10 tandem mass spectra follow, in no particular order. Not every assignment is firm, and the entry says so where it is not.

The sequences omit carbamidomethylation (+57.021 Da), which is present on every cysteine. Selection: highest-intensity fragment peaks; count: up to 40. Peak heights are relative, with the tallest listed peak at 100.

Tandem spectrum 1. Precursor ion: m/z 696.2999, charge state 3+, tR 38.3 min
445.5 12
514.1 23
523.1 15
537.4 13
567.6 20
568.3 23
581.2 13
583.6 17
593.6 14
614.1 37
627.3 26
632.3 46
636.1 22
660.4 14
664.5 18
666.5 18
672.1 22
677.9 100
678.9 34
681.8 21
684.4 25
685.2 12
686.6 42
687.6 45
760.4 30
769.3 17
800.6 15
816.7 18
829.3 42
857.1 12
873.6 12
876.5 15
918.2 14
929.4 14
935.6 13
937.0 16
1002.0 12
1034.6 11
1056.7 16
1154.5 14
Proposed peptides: {"YATTIYFNCDTAECTTR": 0.90}
Calculated mass: 2085.8772 Da
Backbone bonds with an ion: 6 of 16
Residues the ladder does not order: Y1-T3, T4-I5, N8-C9, D10-E13, C14-R17
Identified fragments:
y4: 537.4
b9^2+: 567.6
y10^2+: 614.1
y11^2+: 687.6
y12^2+: 769.3
y14^2+: 876.5

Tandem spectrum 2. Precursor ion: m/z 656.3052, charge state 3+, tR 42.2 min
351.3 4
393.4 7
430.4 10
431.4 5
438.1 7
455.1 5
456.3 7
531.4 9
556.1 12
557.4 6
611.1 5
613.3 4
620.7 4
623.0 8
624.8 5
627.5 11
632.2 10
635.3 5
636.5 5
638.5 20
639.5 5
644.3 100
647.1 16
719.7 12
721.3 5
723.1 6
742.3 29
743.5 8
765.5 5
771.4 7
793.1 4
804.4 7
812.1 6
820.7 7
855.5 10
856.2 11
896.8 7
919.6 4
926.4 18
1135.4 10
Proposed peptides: {"YYGASYVTDDLSTENLR": 0.90}
Calculated mass: 1965.8956 Da
Backbone bonds with an ion: 6 of 16
Residues the ladder does not order: Y1-A4, S5-V7, T8-D10, S12-T13, E14-L16
Identified fragments:
b4: 455.1
y4: 531.4
b11^2+: 624.8
y5 or y11^2+: 632.2
b7: 804.4
b16^2+: 896.8
b10: 1135.4

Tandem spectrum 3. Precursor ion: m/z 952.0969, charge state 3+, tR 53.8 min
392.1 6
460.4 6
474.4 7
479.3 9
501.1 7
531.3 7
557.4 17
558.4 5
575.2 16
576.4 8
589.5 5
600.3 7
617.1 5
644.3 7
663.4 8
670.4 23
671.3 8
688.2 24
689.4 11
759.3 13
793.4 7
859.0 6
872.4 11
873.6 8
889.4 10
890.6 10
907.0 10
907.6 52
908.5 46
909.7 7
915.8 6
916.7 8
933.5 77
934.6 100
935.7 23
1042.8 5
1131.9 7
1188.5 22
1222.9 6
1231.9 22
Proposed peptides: {"NADNPDFTFEQVQCPSELVAISGCR": 0.60}
Identified fragments:
y3: 392.1
y4: 479.3
y5-NH3: 575.2
y5-NH3 13C: 576.4
y6: 663.4
y11 or b21^2+: 1188.5
b22^2+: 1231.9

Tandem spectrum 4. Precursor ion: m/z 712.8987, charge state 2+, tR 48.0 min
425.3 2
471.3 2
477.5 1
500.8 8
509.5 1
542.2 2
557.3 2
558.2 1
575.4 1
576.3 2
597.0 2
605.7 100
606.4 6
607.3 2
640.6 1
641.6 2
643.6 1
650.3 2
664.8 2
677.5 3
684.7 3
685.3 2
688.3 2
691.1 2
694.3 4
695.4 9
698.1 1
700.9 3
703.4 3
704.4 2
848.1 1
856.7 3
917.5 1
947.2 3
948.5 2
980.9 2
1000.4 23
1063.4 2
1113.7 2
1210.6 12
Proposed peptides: {"TIPLPGGQLWGGTK": 0.90}
Calculated mass: 1423.7823 Da
Backbone bonds with an ion: 3 of 13
Residues the ladder does not order: T1-I2, P5-K14
Identified fragments:
b4: 425.3
y10^2+: 500.8
y11^2+: 557.3
y12^2+: 605.7
y10: 1000.4
y11: 1113.7
y12: 1210.6

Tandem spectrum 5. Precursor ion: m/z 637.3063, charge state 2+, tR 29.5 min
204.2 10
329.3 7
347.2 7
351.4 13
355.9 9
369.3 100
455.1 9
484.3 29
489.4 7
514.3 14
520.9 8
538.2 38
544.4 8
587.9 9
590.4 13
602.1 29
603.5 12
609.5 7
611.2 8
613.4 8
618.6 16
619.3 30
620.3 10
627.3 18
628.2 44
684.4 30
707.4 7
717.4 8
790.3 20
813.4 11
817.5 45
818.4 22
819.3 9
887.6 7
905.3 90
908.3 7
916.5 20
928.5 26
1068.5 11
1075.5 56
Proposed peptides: {"VVFDEAEDPPR": 0.99}
Calculated mass: 1272.5986 Da
Backbone bonds with an ion: 8 of 10
Residues the ladder does not order: P9-R11
Identified fragments:
b3-NH3: 329.3
y3-H2O: 351.4
y3: 369.3
y4: 484.3
y9^2+: 538.2
y10^2+: 587.9
b5: 590.4
y5: 613.4
prec-H2O^2+: 628.2
y6: 684.4
b7: 790.3
y7: 813.4
b8-H2O: 887.6
b8: 905.3
y8: 928.5
y9: 1075.5

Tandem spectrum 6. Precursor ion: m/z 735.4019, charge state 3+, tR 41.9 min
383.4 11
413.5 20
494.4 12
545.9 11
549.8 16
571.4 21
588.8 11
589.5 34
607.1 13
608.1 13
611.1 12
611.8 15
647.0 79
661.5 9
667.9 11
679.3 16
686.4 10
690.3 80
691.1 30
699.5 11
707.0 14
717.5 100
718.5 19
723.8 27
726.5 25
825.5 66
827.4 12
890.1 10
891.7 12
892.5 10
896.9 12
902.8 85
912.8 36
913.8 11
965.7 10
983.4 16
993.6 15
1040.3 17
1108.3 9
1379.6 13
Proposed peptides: {"TPALPVNGGATELASPPQGSVLK": 0.90}
Calculated mass: 2203.1848 Da
Backbone bonds with an ion: 5 of 22
Residues the ladder does not order: T1-L4, P5-G9, A10-L13, P16-K23
Identified fragments:
b4: 383.4
y8^2+: 413.5
b12-H2O^2+: 545.9
b13^2+: 611.8
b14^2+: 647.0
b15^2+: 690.3
y14^2+: 699.5
y8: 825.5
y9: 912.8
y9 13C: 913.8
y10: 983.4
b15: 1379.6

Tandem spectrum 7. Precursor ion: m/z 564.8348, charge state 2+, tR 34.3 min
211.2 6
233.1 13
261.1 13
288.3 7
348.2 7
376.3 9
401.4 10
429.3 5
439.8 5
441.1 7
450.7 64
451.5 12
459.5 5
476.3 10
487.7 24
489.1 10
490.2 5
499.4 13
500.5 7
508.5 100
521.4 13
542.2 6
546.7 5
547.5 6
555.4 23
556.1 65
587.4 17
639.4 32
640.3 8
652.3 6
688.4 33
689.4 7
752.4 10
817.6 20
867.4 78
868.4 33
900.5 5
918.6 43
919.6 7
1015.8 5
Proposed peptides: {"LPTETSVILR": 0.99}
Calculated mass: 1127.6550 Da
Backbone bonds with an ion: 7 of 9
Residues the ladder does not order: S6-V7, L9-R10
Identified fragments:
b2: 211.2
y2: 288.3
y3: 401.4
b4: 441.1
y8-H2O^2+: 450.7
y9-H2O^2+: 499.4
y9^2+: 508.5
b5: 542.2
prec-H2O^2+: 556.1
y5: 587.4
y6: 688.4
y6 13C: 689.4
y7: 817.6
y8-H2O: 900.5
y8: 918.6
y8 13C: 919.6

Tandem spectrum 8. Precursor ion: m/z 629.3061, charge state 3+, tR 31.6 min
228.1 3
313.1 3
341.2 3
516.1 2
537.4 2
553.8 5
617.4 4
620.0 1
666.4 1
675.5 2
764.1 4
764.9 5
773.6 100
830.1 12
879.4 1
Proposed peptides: {"AGVIPESEHQDSVGTFGR": 0.60}
Identified fragments:
b3: 228.1
b4: 341.2
y5: 537.4
y15^3+: 553.8
y14^2+: 773.6
y15^2+: 830.1

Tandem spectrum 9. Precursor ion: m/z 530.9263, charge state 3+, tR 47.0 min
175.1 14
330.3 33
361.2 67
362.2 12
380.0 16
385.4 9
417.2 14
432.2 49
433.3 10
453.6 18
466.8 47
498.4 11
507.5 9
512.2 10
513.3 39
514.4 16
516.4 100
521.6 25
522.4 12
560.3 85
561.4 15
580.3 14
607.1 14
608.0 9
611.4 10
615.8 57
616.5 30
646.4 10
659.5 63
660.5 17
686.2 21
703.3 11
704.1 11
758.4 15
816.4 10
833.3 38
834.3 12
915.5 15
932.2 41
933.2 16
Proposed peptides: {"NANGDDVFVVQAWR": 0.99}
Calculated mass: 1589.7587 Da
Backbone bonds with an ion: 9 of 13
Residues the ladder does not order: N1-A2, G4-V7
Identified fragments:
y1: 175.1
y5^2+: 330.3
y2: 361.2
y2 13C: 362.2
y6^2+: 380.0
b8^2+: 417.2
y3: 432.2
y3 13C: 433.3
y7^2+: 453.6
b9^2+: 466.8
b10-H2O^2+: 507.5
b10^2+: 516.4
y4: 560.3
y4 13C: 561.4
b11^2+: 580.3
b12^2+: 615.8
y11^2+: 646.4
y5: 659.5
y5 13C: 660.5
b7: 686.2
y12^2+: 703.3
y6: 758.4
b8: 833.3
b8 13C: 834.3

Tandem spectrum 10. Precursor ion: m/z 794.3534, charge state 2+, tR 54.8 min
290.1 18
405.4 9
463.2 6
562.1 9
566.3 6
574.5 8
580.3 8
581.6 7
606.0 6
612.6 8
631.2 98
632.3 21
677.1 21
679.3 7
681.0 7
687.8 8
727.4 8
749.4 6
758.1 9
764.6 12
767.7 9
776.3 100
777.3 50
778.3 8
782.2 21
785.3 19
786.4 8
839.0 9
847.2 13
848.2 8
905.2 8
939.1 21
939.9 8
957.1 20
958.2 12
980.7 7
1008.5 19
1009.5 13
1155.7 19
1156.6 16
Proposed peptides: {"EVGFFDVYPEDDR": 0.90}
Calculated mass: 1586.6889 Da
Backbone bonds with an ion: 4 of 12
Residues the ladder does not order: E1-F4, D6-Y8, P9-D11, D12-R13
Identified fragments:
y2: 290.1
y3 or a4: 405.4
b5-H2O: 562.1
b5: 580.3
y5: 631.2
y5 13C: 632.3
b7-H2O: 776.3
b7-H2O 13C: 777.3
prec-H2O^2+: 785.3
y8: 1008.5
y8 13C: 1009.5
y9: 1155.7
y9 13C: 1156.6

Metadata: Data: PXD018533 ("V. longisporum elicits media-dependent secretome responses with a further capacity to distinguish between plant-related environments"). The sample was sourced from Verticillium longisporum. Recorded for this sample: strain: Vl43; material: culture supernatant (exoproteome); medium: simulated xylem medium; time: 4 days in test medium after 4 days pre-culture. Digested with trypsin. Instrument and fragmentation method: LTQ Orbitrap Velos, CID. Low-resolution MS/MS; allow 0.5 m/z on fragment masses.